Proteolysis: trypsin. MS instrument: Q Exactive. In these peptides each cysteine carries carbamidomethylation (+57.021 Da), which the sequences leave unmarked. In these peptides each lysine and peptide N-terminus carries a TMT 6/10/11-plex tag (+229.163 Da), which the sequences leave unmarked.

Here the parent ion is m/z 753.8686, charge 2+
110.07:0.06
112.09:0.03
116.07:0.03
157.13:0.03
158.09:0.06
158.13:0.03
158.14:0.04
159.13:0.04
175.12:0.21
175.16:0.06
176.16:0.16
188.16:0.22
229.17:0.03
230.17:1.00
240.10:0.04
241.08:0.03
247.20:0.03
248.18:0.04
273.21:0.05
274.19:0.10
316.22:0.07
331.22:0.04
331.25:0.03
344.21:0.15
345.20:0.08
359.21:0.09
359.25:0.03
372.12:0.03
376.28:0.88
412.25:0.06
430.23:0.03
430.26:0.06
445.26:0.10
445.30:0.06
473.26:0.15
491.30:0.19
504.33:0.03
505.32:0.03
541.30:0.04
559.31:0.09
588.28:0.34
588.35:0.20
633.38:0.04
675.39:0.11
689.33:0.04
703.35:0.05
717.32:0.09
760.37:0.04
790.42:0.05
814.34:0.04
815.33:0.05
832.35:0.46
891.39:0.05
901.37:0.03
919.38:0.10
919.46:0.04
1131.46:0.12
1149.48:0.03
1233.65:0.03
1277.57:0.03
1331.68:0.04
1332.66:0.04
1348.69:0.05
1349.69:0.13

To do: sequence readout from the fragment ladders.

The precursor appears at m/z 753.8686 with charge 2+; its neutral mass is 1505.723 Da.

y series, C-terminal residue first, counted from water plus a proton (19.018):
y1 376.28: +357.26 = K(+229.16)
y2 491.30: +115.02 = possibly D
y3 588.35: +97.05 = P
y4 675.39: +87.04 = S
y5 790.42: +115.03 = D
y6 919.46: +129.04 = E
Delta mass, final y ion to intact peptide (MH+): 587.27 = an unread stretch

b ions: N-terminus first, starting mass one proton (1.007):
b1 344.21: +343.20 = N with the terminal +229.16
b2 473.26: +129.05 = E
b3 588.28: +115.02 = D
b4 717.32: +129.04 = E
b5 832.35: +115.03 = D
b6 919.38: +87.03 = S
b8 1131.46: +212.08 = a gap (could be D + P, in either order)
From the end of the b ladder to the whole peptide (MH+, less water): 357.26 = K(+229.16)

So far the sequence reads NEDEDSP<115.02>K, with masses in place of the unread parts.

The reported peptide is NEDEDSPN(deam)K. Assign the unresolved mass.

115.02 = N(deam) (calculated 115.027)
Whole peptide: calculated 1505.725 Da, measured 1505.723.

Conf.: 99%
Explained peaks: 230.17 = whole tag; 316.22 = a1; 344.21 = b1; 359.25 = y1-NH3; 376.28 = y1; 445.26 = a2; 473.26 = b2; 491.30 = y2; 588.28 = b3; 588.35 = y3; 675.39 = y4; 689.33 = a4; 717.32 = b4; 790.42 = y5; 814.34 = b5-H2O; 815.33 = b5-NH3; 832.35 = b5; 891.39 = a6; 901.37 = b6-H2O; 919.38 = b6; 919.46 = y6; 1131.46 = b8